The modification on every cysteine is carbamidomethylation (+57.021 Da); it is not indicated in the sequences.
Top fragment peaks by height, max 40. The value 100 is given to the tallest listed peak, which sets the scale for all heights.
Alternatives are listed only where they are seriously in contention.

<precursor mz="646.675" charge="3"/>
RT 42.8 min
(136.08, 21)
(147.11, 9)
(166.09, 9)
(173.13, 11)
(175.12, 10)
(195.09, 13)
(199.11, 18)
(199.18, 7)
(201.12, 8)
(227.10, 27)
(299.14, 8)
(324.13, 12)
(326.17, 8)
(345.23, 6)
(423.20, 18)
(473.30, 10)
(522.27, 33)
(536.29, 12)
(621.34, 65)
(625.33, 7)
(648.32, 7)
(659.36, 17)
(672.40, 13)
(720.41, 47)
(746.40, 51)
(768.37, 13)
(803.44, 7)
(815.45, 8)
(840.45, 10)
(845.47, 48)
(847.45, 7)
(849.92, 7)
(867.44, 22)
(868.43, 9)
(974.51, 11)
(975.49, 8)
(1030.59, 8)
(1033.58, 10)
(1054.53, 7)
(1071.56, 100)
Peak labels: y1 +R at 175.12, y3 +LG at 345.23, y5 +WQ at 659.36, y6 +S at 746.40, y7 +V at 845.47, y8 +E at 974.51, y9 +P at 1071.56, y9 2+ at 536.29, b2 +GH at 195.09, b3 +E at 324.13, b4 +V at 423.20, b5 +V at 522.27, b6 +V at 621.34, b7 +V at 720.41, b8 +M[Oxidation] at 867.44, y9-NH3 at 1054.53, internal-PE-CO at 199.11, internal-PE at 227.10, internal-PEV at 326.17
Possible peptides:
1. GHEVVVVM[Oxidation]PEVSWQLGR - 99%
Mods: oxidation on M8 | Calculated mass: 1936.9829 Da | Cleavages seen: 13 of 16 | Residues whose order the peaks leave open: G1-H2, W13-Q14, L15-G16

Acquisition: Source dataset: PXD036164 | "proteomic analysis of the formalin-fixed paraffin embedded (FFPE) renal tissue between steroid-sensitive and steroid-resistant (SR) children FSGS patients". Sample source (organism): Homo sapiens. Recorded for this sample: material: kidney biopsy, formalin-fixed paraffin-embedded; clinical group: focal segmental glomerulosclerosis (children). The protein sample was treated with trypsin for digestion. Fragmentation was carried out by HCD, with Q Exactive HF as the instrument.